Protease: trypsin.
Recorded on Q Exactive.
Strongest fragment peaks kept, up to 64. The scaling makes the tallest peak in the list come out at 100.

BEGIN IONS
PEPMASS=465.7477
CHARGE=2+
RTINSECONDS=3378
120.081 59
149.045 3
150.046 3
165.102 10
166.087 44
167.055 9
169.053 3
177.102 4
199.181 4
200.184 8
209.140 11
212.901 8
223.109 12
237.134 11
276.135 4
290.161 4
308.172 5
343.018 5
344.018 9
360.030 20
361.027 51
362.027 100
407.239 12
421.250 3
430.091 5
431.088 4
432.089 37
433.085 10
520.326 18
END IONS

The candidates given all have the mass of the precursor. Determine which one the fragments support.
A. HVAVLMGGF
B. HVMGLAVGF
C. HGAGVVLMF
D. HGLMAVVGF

Answer: A (HVAVLMGGF).

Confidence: 0.99
Assigned peaks:
166.087 y1
223.109 y2
237.134 b2
308.172 b3
407.239 b4
520.326 b5
290.161 b3-H2O
209.140 a2
120.081 immonium F